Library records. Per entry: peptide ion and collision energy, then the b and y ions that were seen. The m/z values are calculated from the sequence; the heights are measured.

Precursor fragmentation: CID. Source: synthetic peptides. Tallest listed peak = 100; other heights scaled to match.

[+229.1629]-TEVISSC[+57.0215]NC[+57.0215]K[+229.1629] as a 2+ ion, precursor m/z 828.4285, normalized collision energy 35
-----
331.218[10] [b(1)+]
376.276[10] [y(1)+]
460.260[56] [b(2)+]
536.306[11] [y(2)+]
549.268[1] [y(7)++]
559.329[58] [b(3)+]
598.802[1] [y(8)++]
650.349[12] [y(3)+]
663.323[2] [y(9)++]
672.413[46] [b(4)+]
759.445[20] [b(5)+]
810.380[100] [y(4)+]
846.477[4] [b(6)+]
897.412[28] [y(5)+]
984.444[81] [y(6)+]
1006.508[4] [b(7)+]
1097.528[51] [y(7)+]
1120.551[7] [b(8)+]
1196.596[27] [y(8)+]
1280.581[6] [b(9)+]
1325.639[14] [y(9)+]
-----

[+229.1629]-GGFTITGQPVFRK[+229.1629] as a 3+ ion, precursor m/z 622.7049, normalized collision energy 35
-----
287.192[21] [b(1)+]
340.226[6] [y(3)++]
344.213[21] [b(2)+]
376.276[69] [y(1)+]
389.760[6] [y(4)++]
438.287[31] [y(5)++]
491.282[33] [b(3)+]
502.316[6] [y(6)++]
530.827[42] [y(7)++]
532.377[8] [y(2)+]
581.351[52] [y(8)++]
592.329[92] [b(4)+]
637.893[38] [y(9)++]
679.445[15] [y(3)+]
688.417[71] [y(10)++]
705.413[100] [b(5)+]
745.919[44] [b(12)++]
761.951[42] [y(11)++]
778.514[19] [y(4)+]
790.462[48] [y(12)++]
806.461[35] [b(6)+]
863.482[31] [b(7)+]
875.566[75] [y(5)+]
991.541[83] [b(8)+]
1003.625[8] [y(6)+]
1060.646[19] [y(7)+]
1088.594[4] [b(9)+]
1161.694[23] [y(8)+]
1187.662[4] [b(10)+]
1274.778[4] [y(9)+]
1334.731[4] [b(11)+]
1375.826[4] [y(10)+]
-----

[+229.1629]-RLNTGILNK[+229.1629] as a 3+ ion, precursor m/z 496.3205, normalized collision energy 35
-----
188.642[1] [y(1)++]
193.639[4] [b(1)++]
245.663[2] [y(2)++]
250.181[3] [b(2)++]
302.205[18] [y(3)++]
307.203[10] [b(3)++]
357.727[11] [b(4)++]
358.747[6] [y(4)++]
376.276[74] [y(1)+]
386.271[62] [b(1)+]
387.258[10] [y(5)++]
437.782[5] [y(6)++]
442.779[73] [b(6)++]
499.355[4] [b(2)+]
551.345[4] [y(8)++]
556.343[63] [b(8)++]
603.403[100] [y(3)+]
613.398[5] [b(3)+]
714.446[3] [b(4)+]
716.487[10] [y(4)+]
771.467[19] [b(5)+]
773.508[13] [y(5)+]
874.556[3] [y(6)+]
884.552[24] [b(6)+]
997.636[4] [b(7)+]
1111.678[2] [b(8)+]
-----

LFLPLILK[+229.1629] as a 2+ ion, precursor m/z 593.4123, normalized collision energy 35
-----
261.160[17] [b(2)+]
374.244[19] [b(3)+]
376.276[36] [y(1)+]
406.794[100] [y(5)++]
463.336[29] [y(6)++]
471.297[2] [b(4)+]
489.360[51] [y(2)+]
536.870[2] [y(7)++]
584.381[47] [b(5)+]
602.444[17] [y(3)+]
697.465[33] [b(6)+]
715.528[3] [y(4)+]
810.549[27] [b(7)+]
812.581[62] [y(5)+]
925.665[2] [y(6)+]
-----

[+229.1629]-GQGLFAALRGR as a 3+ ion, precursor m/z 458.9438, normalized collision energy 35
-----
175.119[5] [y(1)+]
194.624[2] [y(3)++]
232.140[14] [y(2)+]
251.166[2] [y(4)++]
287.192[9] [b(1)+]
322.204[13] [y(6)++]
388.242[4] [y(3)+]
395.738[17] [y(7)++]
415.250[7] [b(2)+]
452.280[1] [y(8)++]
472.272[47] [b(3)+]
480.791[8] [y(9)++]
501.326[9] [y(4)+]
544.820[6] [y(10)++]
572.363[35] [y(5)+]
585.356[100] [b(4)+]
600.856[24] [b(10)++]
643.400[10] [y(6)+]
732.424[30] [b(5)+]
790.468[4] [y(7)+]
803.461[9] [b(6)+]
874.498[5] [b(7)+]
987.582[1] [b(8)+]
-----